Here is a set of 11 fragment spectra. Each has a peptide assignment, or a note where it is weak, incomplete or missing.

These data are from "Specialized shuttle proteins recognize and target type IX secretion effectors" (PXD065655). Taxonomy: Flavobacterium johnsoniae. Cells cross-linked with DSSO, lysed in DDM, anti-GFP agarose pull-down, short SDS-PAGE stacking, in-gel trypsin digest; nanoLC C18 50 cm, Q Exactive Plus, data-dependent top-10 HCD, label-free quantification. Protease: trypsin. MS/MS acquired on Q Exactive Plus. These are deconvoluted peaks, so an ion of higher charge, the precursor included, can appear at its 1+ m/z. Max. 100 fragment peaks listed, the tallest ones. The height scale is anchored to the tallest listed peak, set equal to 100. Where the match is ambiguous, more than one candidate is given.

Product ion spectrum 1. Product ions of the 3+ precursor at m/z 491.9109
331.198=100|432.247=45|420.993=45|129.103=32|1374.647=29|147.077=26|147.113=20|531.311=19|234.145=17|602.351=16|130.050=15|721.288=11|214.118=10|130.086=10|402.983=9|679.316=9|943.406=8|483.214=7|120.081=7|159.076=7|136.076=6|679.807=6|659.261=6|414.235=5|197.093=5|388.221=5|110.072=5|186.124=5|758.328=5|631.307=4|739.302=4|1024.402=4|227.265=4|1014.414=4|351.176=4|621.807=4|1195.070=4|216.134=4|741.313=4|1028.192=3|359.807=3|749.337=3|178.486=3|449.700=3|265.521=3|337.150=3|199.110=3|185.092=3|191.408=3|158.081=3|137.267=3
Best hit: VNEKDD[Carbamidomethyl]NAVTPSK
Reliability: very low
Could also be: VNEKD[Carbamidomethyl]DNAVTPSK - very low; VNE[Carbamidomethyl]KDDNAVTPSK - very low
These differ only in where the modification sits.
What each peak is (top candidate): 147.113 = y1, 234.145 = y2, 331.198 = y3, 432.247 = y4, 531.311 = y5, 602.351 = y6, 1374.647 = y12, 214.118 = b2, 758.328 = b6, 943.406 = b8, 129.103 = y1-H2O, 130.086 = y1-NH3, 216.134 = y2-H2O, 414.235 = y4-H2O, 621.807 = y11-H2O(2+), 679.316 = y12-NH3(2+), 197.093 = b2-NH3, 741.313 = b6-NH3, 186.124 = a2, 185.092 = internal PS

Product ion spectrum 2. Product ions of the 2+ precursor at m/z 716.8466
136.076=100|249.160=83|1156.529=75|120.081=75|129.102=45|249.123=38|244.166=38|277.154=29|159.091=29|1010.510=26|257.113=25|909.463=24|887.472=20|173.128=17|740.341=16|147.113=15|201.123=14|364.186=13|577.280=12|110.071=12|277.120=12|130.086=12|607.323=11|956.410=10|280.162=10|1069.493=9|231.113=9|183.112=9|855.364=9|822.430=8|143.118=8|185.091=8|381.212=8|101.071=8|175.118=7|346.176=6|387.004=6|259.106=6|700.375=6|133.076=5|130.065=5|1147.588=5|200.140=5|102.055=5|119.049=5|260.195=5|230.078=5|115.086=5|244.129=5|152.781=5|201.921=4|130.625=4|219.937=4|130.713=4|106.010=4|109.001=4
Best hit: YLSLTDYSLDS[Formyl]K
Reliability: moderate
Could also be: YLSLTDYS[Formyl]LDSK - very low
These differ only in where the modification sits.
What each peak is (top candidate): 147.113 = y1, 577.280 = y5, 740.341 = y6, 855.364 = y7, 956.410 = y8, 1069.493 = y9, 1156.529 = y10, 277.154 = b2, 364.186 = b3, 129.102 = y1-H2O, 130.086 = y1-NH3, 244.129 = y2-H2O, 346.176 = b3-H2O, 249.160 = a2, 173.128 = internal LS-CO, 183.112 = internal LS-H2O, 201.123 = internal LS, 136.076 = immonium Y

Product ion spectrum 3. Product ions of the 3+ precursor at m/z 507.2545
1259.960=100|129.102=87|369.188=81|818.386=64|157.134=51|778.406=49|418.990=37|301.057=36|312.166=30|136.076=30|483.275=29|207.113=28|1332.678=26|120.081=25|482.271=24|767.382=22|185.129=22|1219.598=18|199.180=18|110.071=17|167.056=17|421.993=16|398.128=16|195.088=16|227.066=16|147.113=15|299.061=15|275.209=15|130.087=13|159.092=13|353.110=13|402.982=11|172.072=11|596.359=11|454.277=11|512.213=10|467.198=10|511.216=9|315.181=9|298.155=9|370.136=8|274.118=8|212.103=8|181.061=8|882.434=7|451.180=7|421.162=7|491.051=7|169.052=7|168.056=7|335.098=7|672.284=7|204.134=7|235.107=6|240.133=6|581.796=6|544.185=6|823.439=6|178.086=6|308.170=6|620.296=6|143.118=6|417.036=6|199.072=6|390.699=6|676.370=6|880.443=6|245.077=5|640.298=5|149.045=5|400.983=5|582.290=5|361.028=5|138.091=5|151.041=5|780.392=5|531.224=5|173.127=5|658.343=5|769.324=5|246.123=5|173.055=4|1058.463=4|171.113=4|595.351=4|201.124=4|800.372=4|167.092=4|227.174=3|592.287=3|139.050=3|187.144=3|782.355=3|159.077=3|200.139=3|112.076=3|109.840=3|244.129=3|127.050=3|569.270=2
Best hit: [Carbamidomethyl]-VSNPNALFSDDRK
Reliability: very low
Could also be: none
What each peak is: 147.113 = y1, 620.296 = y5, 767.382 = y6, 880.443 = y7, 581.796 = y10(2+), 244.129 = b2, 569.270 = b5, 640.298 = b6, 130.087 = y1-NH3, 882.434 = b8-H2O, 129.102 = a1, 120.081 = immonium F

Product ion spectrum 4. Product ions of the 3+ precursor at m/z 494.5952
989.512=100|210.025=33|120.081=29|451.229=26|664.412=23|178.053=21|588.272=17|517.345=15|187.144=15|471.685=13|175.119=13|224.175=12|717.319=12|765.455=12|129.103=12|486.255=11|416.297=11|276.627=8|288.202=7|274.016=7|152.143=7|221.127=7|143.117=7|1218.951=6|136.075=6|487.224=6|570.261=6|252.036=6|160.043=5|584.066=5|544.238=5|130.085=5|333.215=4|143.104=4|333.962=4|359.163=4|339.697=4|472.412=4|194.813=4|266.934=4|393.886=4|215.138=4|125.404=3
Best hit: [Formyl]-RGSGTTETFTIRK
Reliability: very low
Could also be: RGS[Formyl]GTTETFTIRK - very low; RGSGT[Formyl]TETFTIRK - very low
These differ only in where the modification sits.
What each peak is (top candidate): 416.297 = y3, 517.345 = y4, 664.412 = y5, 765.455 = y6, 487.224 = b5, 588.272 = b6, 717.319 = b7, 359.163 = b7(2+), 129.103 = y1-H2O, 130.085 = y1-NH3, 570.261 = b6-H2O, 120.081 = immonium F

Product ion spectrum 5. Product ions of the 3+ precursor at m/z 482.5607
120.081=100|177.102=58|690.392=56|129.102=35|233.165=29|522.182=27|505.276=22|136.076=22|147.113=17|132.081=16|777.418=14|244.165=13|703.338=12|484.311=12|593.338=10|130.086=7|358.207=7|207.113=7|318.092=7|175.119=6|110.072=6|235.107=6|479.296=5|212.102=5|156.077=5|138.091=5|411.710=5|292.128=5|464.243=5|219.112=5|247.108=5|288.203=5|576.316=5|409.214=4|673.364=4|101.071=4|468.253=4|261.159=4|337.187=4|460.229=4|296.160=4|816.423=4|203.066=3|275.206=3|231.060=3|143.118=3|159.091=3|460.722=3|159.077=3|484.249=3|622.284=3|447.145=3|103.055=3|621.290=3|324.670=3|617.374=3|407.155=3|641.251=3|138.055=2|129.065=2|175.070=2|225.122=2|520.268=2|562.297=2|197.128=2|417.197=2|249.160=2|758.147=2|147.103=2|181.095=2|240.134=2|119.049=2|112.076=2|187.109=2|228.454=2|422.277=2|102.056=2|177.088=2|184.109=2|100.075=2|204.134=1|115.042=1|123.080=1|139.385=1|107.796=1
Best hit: [Carbamidomethyl]-FSDDFSPNGFKK
Reliability: high
Could also be: none
Theoretical neutral mass: 1444.6623 Da | Error: -1.4 ppm | Bond coverage: 11 of 11 | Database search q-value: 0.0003
What each peak is: 147.113 = y1, 275.206 = y2, 422.277 = y3, 479.296 = y4, 593.338 = y5, 690.392 = y6, 777.418 = y7, 520.268 = y9(2+), 621.290 = y11(2+), 292.128 = b2, 407.155 = b3, 522.182 = b4, 129.102 = y1-H2O, 130.086 = y1-NH3, 576.316 = y5-NH3, 673.364 = y6-NH3, 337.187 = y6-NH3(2+), 177.102 = a1, 175.070 = internal SD-CO, 184.109 = internal PN-CO, 203.066 = internal SD, 207.113 = internal FS-CO, 212.102 = internal PN, 231.060 = internal DD, 235.107 = internal FS, 318.092 = internal SDD, 120.081 = immonium F

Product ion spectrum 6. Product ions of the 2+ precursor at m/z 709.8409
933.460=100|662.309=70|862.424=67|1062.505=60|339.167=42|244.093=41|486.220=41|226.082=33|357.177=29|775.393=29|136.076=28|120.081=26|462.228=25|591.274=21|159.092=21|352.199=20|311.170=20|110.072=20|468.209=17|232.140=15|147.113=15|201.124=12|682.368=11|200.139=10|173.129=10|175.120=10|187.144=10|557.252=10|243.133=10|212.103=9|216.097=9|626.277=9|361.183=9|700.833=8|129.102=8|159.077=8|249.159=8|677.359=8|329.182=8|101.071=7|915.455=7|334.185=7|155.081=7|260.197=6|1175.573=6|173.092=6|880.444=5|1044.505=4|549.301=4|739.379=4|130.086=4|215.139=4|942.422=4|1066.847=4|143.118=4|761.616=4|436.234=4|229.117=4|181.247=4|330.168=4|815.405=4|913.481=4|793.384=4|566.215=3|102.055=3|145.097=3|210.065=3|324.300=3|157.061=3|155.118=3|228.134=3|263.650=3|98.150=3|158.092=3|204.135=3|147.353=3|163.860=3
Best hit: [Formyl]-QSLEASLAETEGR
Reliability: high
Could also be: none
Theoretical neutral mass: 1417.6685 Da | Error: -0.9 ppm | Bond coverage: 12 of 12 | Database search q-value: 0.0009
What each peak is: 175.120 = y1, 232.140 = y2, 361.183 = y3, 462.228 = y4, 591.274 = y5, 662.309 = y6, 775.393 = y7, 862.424 = y8, 933.460 = y9, 1062.505 = y10, 157.061 = b1, 244.093 = b2, 357.177 = b3, 486.220 = b4, 557.252 = b5, 158.092 = y1-NH3, 915.455 = y9-H2O, 1044.505 = y10-H2O, 226.082 = b2-H2O, 339.167 = b3-H2O, 468.209 = b4-H2O, 626.277 = b6-H2O, 216.097 = a2, 329.182 = a3, 700.833 = parent-H2O(2+), 159.077 = internal AS, 173.129 = internal SL-CO, 201.124 = internal SL, 215.139 = internal LE-CO, 243.133 = internal LE, 330.168 = internal SLE, 101.071 = immonium Q, 102.055 = immonium E

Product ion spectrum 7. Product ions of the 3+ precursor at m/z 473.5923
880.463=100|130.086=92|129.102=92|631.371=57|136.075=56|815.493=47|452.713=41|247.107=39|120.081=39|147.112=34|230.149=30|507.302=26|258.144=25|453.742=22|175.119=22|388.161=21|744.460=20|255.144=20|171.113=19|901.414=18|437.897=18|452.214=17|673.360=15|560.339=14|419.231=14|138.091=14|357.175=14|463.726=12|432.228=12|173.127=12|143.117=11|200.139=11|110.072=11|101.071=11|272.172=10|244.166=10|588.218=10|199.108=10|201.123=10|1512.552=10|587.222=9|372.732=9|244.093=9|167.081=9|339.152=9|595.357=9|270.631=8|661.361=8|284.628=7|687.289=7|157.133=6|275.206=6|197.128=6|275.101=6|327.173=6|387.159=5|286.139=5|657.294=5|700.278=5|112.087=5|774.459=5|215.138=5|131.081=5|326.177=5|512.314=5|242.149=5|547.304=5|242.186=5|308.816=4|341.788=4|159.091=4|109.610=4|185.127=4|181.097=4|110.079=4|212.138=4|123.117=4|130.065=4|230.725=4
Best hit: QYNPTAIAD[Carbamidomethyl]LKK
Reliability: moderate
Could also be: none
What each peak is: 147.112 = y1, 275.206 = y2, 560.339 = y4, 631.371 = y5, 744.460 = y6, 372.732 = y6(2+), 815.493 = y7, 507.302 = y9(2+), 129.102 = y1-H2O, 130.086 = y1-NH3, 275.101 = b2-NH3, 388.161 = b3-H2O, 657.294 = b6-H2O, 101.071 = a1, 357.175 = internal IAD[Carbamidomethyl], 136.075 = immonium Y

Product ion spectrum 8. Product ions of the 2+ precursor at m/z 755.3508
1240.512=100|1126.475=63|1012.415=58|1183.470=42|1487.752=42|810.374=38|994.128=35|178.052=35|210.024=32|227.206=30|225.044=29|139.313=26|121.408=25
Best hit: VGLGGNDSTD[Carbamidomethyl]FNTR
Reliability: very low
Could also be: none
What each peak is: 810.374 = y6, 1012.415 = y8, 1126.475 = y9, 1240.512 = y11

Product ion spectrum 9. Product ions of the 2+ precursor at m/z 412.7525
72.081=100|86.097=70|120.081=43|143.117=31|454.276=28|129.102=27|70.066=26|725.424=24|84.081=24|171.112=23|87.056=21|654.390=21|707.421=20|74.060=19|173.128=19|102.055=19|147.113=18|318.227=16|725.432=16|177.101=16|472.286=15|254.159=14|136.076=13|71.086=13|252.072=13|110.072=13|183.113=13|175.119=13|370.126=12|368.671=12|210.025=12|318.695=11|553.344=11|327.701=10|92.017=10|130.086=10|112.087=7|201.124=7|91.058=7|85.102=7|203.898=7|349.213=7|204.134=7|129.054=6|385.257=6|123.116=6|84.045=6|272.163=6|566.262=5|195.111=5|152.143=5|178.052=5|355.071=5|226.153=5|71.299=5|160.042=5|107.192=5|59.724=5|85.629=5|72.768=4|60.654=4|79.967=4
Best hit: VATVS[Dehydrated]LPR
Reliability: high
Could also be: none
Theoretical neutral mass: 823.4916 Da | Error: -1.4 ppm | Bond coverage: 7 of 7 | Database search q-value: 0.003
What each peak is: 175.119 = y1, 385.257 = y3, 454.276 = y4, 654.390 = y6, 327.701 = y6(2+), 725.432 = y7, 171.112 = b2, 272.163 = b3, 553.344 = b6, 318.695 = y6-H2O(2+), 707.421 = y7-H2O, 143.117 = a2, 173.128 = internal TV-CO, 183.113 = internal S[Dehydrated]L, 201.124 = internal TV, 70.066 = immonium P, 72.081 = immonium V, 74.060 = immonium T, 86.097 = immonium L/I, 112.087 = immonium R-NH3

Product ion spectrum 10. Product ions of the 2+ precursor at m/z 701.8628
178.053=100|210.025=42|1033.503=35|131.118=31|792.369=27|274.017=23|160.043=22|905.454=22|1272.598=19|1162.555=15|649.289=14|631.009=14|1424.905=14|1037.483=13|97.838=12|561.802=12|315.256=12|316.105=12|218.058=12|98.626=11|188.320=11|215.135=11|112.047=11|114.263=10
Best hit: LQQQIESGVSE[Carbamidomethyl]K
Reliability: very low
Could also be: LQQQIE[Carbamidomethyl]SGVSEK - very low
These differ only in where the modification sits.
What each peak is (top candidate): 792.369 = y7, 905.454 = y8, 1033.503 = y9, 1272.598 = y11-NH3

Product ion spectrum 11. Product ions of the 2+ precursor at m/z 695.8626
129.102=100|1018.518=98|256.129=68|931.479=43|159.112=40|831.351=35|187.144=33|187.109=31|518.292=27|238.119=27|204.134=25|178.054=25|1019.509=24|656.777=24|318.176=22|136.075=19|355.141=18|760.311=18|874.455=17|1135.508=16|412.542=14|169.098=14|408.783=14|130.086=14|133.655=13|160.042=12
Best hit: VSSVSGGE[Carbamidomethyl]ITVNGK
Reliability: moderate
Could also be: none
What each peak is: 204.134 = y2, 318.176 = y3, 518.292 = y5, 874.455 = y8, 931.479 = y9, 1018.518 = y10, 187.109 = b2, 129.102 = y1-H2O, 130.086 = y1-NH3, 169.098 = b2-H2O, 256.129 = b3-H2O, 159.112 = a2